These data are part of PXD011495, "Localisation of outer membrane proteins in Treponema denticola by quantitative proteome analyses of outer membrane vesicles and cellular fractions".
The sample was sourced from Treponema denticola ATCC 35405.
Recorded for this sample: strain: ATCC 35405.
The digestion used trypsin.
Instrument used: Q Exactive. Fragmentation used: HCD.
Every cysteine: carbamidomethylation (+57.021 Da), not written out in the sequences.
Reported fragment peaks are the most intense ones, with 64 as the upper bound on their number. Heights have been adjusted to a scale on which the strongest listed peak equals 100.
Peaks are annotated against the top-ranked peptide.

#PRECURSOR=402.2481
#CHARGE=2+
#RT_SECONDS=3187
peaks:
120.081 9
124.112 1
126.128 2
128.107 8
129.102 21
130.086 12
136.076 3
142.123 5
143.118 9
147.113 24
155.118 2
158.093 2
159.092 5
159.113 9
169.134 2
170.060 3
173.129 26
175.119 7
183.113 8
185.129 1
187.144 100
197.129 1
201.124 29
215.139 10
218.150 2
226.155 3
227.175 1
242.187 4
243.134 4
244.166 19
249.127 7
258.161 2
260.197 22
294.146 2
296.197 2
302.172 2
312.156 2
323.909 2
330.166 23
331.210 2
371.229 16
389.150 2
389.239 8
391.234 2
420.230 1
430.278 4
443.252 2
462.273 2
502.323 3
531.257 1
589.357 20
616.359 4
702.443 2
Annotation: y1-H2O+ (129.102) | y1-NH3+ (130.086) | y1+ (147.113) | int(LS-CO) (173.129) | int(LS-H2O) (183.113) | a2+ (187.144) | b2-H2O+ (197.129) | int(LS) (201.124) | b2+ (215.139) | y2-H2O+ (242.187) | int(IE) (243.134) | y2+ (260.197) | b3+ (302.172) | int(SIE-H2O) (312.156) | int(SIE) (330.166) | y3-H2O+ (371.229) | y3+ (389.239) | int(LSIE) (443.252) | y4+ (502.323) | y5+ (589.357) | y6+ (702.443)
Peptide call: TLSIELK, 0.99
Mods: none; Elemental formula: C36H66N8O12; Bonds covered: 6 of 6; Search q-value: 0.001; Organism: Treponema denticola; Measured neutral mass: 802.482 Da